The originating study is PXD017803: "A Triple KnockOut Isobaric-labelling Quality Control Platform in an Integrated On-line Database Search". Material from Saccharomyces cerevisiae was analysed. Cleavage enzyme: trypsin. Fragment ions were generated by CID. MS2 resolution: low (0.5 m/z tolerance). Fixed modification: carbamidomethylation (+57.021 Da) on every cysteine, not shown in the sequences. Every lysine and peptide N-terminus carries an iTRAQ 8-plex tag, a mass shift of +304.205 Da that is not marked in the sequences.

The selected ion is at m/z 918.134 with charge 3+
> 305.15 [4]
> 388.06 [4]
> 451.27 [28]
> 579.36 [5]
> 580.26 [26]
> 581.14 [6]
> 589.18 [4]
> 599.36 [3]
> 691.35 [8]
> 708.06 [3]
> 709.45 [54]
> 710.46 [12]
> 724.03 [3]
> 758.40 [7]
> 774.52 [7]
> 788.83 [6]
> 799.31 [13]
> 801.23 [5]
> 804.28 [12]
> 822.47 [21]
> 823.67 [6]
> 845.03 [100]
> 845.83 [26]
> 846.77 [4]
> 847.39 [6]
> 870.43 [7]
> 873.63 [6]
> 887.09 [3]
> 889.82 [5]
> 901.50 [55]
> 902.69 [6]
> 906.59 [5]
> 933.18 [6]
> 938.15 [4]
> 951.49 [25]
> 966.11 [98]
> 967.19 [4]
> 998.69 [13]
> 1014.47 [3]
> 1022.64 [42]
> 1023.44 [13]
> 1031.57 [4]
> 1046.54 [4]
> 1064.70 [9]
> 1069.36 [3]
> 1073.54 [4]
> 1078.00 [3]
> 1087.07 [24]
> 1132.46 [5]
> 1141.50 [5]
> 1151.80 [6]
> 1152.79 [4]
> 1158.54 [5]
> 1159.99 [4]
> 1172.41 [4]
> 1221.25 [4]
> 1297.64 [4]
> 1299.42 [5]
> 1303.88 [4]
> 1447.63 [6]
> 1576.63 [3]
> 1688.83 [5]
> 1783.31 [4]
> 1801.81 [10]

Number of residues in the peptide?
Number of residues: 17.

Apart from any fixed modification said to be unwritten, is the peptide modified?
Modifications to report: none.

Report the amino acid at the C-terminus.
That is lysine (K).

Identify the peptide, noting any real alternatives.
{"YMSIAQCCEQLLEIEEK": "99%"}

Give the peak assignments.
y(1) (451.27); y(2) (580.26); y(2) 13C (581.14); b(2) (599.36); y(3)-18 (691.35); y(3) (709.45); y(3) 13C (710.46); b(4) (799.31); y(4) (822.47); y(4) 13C (823.67); b(11)^2 (845.03); b(5) (870.43); b(12)^2 (901.50); y(5) (951.49); b(13)^2 (966.11); b(14)^2 (1022.64); y(6)-18 (1046.54); y(6) (1064.70); b(15)^2 (1087.07); b(7)-17 (1141.50); b(7) (1158.54); b(9) (1447.63); b(11) (1688.83); b(12) (1801.81)

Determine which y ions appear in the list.
y1, y2, y3, y4, y5 and y6.

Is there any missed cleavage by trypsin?
Missed cleavages: none.